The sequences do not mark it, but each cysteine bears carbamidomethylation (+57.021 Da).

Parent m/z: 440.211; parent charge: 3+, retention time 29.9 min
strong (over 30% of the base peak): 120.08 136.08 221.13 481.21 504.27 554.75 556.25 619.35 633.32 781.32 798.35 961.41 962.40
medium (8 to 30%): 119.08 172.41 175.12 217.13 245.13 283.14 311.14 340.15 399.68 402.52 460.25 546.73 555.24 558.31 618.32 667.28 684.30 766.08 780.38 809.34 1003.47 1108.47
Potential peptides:
1. LPFYNQDHER | 0.99
Modifications: none
Bond coverage: 7 of 9
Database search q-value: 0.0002
Protein: RAC-beta serine/threonine-protein kinase (Akt2, P47197)
Position in protein: 348-357
Protein's organism: Rattus norvegicus
Observed mass: 1317.611 Da
Order not shown by the fragments: D7-E9
Fragment matches:
175.12  y(1)+
556.25  y(4)+
684.30  y(5)+
798.35  y(6)+
399.68  y(6)++
961.41  y(7)+
481.21  y(7)++
1108.47  y(8)+
554.75  y(8)++
402.52  y(9)+++
667.28  y(5)-NH3+
781.32  y(6)-NH3+
217.13  internal-PF-CO
245.13  internal-PF
283.14  internal-FY-CO
311.14  internal-FY
120.08  F immonium
136.08  Y immonium

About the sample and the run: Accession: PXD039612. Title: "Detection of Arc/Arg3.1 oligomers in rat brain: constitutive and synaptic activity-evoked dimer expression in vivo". The sample material stems from Rattus norvegicus. The enzyme used for digestion was trypsin. Data were collected with HCD fragmentation on Orbitrap Exploris 480.